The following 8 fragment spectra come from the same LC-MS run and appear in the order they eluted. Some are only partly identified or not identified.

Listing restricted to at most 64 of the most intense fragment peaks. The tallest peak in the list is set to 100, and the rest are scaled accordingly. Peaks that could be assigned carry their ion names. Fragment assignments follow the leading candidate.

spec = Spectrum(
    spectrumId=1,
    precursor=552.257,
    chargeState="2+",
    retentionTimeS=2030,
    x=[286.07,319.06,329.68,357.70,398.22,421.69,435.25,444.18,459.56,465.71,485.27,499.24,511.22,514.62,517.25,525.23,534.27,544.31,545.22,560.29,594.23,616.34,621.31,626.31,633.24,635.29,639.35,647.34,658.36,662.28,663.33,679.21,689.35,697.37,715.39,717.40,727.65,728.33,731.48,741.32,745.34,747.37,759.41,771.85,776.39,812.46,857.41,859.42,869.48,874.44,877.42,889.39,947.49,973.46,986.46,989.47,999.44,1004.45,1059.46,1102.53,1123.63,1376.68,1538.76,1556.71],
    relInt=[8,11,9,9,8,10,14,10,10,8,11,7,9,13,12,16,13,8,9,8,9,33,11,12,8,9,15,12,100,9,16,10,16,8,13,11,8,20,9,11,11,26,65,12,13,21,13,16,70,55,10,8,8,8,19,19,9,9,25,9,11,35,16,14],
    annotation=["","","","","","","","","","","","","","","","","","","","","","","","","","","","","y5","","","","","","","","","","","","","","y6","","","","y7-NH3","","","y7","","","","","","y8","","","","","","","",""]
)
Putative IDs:
* NDDTPW(ox)IAR (55%)
* NDDTP(ox)WIAR (20%)
* another sequence or form (25%)
Localization is not certain.

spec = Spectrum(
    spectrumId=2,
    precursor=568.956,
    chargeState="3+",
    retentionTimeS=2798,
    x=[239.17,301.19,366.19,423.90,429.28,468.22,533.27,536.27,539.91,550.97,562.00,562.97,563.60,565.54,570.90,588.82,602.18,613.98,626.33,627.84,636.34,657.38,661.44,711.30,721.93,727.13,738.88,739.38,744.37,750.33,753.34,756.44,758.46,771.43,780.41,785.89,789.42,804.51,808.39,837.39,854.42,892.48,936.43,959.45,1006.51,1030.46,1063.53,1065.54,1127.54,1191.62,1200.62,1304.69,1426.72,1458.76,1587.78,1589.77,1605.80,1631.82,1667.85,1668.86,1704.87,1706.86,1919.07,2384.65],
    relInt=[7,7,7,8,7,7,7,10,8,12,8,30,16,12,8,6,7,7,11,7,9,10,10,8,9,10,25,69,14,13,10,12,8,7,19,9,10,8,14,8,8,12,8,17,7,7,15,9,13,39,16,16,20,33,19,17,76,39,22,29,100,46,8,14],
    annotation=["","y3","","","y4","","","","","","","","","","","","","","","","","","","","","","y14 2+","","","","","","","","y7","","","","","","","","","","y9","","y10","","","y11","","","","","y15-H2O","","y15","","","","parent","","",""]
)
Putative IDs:
* VEGDLKGPEVDIKGPK, carrying an aluminium ion in place of three protons (+23.958 Da) at an undetermined site (45%)
* VEGDLKGPEVDLKGPK with an aluminium ion in place of three protons (+23.958 Da) (unlocalised) (45%)
The I/L forms fit the peaks equally well.

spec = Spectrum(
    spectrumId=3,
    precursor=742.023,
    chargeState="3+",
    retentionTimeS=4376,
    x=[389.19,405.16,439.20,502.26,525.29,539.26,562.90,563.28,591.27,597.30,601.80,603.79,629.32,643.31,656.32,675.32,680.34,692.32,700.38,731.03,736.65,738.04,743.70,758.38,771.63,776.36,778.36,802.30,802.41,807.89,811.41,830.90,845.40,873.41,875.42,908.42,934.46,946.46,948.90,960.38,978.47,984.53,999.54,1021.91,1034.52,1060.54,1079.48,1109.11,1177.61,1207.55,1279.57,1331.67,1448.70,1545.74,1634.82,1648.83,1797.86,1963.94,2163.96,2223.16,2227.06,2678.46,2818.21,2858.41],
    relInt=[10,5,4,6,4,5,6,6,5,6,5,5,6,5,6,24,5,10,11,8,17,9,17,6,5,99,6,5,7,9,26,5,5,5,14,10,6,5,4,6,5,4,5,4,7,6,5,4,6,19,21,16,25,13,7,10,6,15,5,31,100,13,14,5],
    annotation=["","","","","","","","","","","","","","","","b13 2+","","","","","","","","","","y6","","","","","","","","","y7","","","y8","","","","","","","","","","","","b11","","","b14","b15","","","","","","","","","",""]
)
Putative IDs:
* GDTSMLKPTLM(diox)AAVPEIM(ox)DR (20%)
* GDTSM(diox)LKPTLMAAVPEIM(ox)DR (15%)
* another sequence or form (65%)
Localization is not certain.

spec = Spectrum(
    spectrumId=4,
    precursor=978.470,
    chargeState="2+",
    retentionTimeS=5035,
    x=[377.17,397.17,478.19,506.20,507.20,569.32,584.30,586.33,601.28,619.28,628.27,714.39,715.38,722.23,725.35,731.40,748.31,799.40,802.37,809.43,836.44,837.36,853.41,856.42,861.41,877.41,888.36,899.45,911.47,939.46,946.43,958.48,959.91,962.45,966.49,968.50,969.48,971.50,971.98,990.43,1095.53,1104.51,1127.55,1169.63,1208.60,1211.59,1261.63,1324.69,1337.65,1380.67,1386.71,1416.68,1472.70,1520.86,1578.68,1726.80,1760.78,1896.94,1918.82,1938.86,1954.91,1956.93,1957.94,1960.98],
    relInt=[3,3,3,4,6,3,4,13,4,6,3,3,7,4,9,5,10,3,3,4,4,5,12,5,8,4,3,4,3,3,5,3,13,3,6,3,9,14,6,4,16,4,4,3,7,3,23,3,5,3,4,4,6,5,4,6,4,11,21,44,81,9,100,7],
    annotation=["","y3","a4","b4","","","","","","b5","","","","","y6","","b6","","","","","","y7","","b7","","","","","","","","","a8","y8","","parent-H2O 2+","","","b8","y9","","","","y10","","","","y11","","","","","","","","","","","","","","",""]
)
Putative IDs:
* TM(ox)QELEIELQSQLSM(diox)K (45%)
* another sequence or form (55%)

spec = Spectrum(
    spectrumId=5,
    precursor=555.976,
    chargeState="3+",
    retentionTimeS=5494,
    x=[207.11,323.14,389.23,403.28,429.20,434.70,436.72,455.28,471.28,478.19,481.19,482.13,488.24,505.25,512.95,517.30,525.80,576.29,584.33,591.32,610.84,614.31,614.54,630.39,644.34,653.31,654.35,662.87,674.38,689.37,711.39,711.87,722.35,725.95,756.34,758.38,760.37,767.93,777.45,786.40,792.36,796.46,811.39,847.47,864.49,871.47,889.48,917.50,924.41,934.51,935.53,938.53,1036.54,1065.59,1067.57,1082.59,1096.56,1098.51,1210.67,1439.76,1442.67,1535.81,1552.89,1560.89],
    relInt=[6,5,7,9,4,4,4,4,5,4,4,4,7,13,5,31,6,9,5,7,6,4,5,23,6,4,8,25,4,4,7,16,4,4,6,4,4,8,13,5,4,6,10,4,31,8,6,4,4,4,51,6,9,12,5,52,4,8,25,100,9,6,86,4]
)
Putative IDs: none found

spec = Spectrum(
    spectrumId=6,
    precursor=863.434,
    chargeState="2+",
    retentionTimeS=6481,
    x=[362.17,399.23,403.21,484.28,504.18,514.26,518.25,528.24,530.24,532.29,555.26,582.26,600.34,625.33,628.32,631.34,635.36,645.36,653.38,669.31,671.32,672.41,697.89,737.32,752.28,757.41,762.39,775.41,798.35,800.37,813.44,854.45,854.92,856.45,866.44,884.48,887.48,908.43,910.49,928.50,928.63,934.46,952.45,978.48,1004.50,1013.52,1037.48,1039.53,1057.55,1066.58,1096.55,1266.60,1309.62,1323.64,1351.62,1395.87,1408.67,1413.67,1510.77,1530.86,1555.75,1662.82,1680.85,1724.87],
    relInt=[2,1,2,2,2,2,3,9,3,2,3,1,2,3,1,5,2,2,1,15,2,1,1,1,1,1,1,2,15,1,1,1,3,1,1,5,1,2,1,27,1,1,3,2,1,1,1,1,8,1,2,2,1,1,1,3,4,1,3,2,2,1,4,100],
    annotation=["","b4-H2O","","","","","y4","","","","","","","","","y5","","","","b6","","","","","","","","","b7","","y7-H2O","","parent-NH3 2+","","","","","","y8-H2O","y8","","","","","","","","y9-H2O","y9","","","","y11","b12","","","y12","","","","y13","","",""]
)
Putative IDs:
* AVFVDLEPTVIDEVR with an aluminium ion in place of three protons (+23.958 Da); the site is not settled (90%)

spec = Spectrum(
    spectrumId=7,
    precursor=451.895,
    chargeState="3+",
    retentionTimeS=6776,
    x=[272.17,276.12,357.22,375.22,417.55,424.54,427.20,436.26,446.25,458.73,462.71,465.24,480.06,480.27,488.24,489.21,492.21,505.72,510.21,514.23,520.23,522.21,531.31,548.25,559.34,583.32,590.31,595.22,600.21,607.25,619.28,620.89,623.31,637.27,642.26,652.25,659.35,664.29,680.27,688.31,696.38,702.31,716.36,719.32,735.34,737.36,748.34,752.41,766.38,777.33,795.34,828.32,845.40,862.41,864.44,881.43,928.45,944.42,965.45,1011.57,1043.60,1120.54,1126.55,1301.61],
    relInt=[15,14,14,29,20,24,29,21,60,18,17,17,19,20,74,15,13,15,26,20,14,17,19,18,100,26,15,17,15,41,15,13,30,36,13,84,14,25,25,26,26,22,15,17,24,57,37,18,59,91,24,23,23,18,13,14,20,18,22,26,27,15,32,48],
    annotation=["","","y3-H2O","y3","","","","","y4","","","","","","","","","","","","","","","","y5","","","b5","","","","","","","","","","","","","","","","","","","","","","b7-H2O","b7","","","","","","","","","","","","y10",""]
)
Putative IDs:
* NLDLDSIIAEVK with an aluminium ion in place of three protons (+23.958 Da) (unlocalised) (40%)
* another sequence or form (60%)

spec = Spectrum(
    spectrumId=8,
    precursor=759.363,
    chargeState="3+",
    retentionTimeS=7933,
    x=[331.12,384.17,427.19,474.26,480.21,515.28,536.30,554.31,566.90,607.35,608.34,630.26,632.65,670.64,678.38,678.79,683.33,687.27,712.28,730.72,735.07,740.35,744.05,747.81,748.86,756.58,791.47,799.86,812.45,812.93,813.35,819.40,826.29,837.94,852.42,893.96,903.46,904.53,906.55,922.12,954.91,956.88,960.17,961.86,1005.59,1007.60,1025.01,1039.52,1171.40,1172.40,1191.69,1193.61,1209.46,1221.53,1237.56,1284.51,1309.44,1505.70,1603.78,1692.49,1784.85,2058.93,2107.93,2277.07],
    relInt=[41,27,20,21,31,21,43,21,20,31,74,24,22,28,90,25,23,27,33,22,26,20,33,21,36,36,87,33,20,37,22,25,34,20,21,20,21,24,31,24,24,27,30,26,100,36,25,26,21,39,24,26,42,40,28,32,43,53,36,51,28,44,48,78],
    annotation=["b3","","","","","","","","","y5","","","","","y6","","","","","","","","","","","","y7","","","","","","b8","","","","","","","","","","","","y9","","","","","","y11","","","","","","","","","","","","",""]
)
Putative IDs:
* SQDAEVGDGTTSVTLLAAEFLK with an aluminium ion in place of three protons (+23.958 Da) (unlocalised) (40%)
* another sequence or form (60%)

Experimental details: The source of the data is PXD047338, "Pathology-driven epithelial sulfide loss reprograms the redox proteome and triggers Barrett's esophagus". Taxonomy: Homo sapiens. Recorded for this sample: material: esophageal biopsy. Enzyme used for proteolysis: trypsin. MS used: timsTOF Pro 2.